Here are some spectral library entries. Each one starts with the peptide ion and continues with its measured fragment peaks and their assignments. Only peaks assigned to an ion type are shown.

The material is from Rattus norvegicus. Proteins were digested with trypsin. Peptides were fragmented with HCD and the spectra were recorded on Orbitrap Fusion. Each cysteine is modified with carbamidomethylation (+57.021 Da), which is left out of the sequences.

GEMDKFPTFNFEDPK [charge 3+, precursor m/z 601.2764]
120.081 760 imm(F)
129.102 414 y1-H2O
130.086 58 y1-NH3
147.113 154 y1
159.076 551 a2
187.071 374 b2
226.155 118 y2-H2O
244.130 107 int DK
244.165 999 y2
262.119 55 int FN
375.171 80 y6 2+
391.196 52 int DKF
439.709 62 y7-H2O 2+
522.235 171 int MDKF
635.299 190 y5
708.293 200 b6
732.317 57 y6-NH3
749.345 190 y6
808.376 45 y13 2+
879.396 82 y7-NH3
888.397 113 b8-H2O
896.411 182 y7
906.402 125 b8
997.471 51 y8
1076.515 48 y9-H2O
1094.519 244 y9
1241.560 53 y10
1242.567 61 y10 isotope
Assignment confidence: very high, 99%